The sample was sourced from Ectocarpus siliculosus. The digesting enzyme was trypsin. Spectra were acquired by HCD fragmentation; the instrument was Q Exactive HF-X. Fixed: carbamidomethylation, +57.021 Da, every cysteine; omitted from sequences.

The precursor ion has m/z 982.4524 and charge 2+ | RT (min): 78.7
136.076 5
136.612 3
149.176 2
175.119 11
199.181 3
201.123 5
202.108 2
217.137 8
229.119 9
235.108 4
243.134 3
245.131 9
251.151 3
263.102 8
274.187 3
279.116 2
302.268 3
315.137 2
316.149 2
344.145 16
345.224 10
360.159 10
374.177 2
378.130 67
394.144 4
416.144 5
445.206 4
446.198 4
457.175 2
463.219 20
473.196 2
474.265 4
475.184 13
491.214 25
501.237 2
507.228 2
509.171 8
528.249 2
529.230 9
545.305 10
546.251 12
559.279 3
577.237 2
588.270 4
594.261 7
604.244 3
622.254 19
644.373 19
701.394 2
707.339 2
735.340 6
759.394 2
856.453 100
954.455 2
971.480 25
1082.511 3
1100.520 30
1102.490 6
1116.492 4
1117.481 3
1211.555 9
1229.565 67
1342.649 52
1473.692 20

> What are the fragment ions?
856.453 (y8); 1229.565 (y11); 378.130 (b3); 1342.649 (y12); 1100.520 (y10); 491.214 (b4); 971.480 (y9); 463.219 (a4); 1473.692 (y13); 622.254 (b5); 644.373 (y6); 344.145 (DDL internal); 475.184 (DDLM internal); 175.119 (y1); 545.305 (y5); 360.159 (DLM internal); 345.224 (y3); 245.131 (LM internal); 1211.555 (y11-H2O); 229.119 (DL internal); 263.102 (b2); 217.137 (LM-CO internal); 594.261 (a5); 735.340 (b6); 201.123 (DL-CO internal); 474.265 (y4); 235.108 (a2); 243.134 (IE internal); 274.187 (y2); 1082.511 (y10-H2O); 604.244 (b5-H2O); 707.339 (a6); 954.455 (y9-NH3); 759.394 (y7); 374.177 (MIE internal)

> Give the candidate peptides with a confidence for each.
  FDDLMIEEDPDVAEAVR (99%)

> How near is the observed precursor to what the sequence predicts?
Using the theoretical m/z of 982.4513, one obtains an error of +1.1 ppm.

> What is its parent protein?
Ubiquinol cytochrome c reductase subunit QCR7 (QCR, D8LK78), residues 35 to 51.

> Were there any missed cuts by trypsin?
There are none.

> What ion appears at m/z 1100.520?
Peak m/z 1100.520 -> y10: the last 10 residues (EDPDVAEAVR), charge 1+.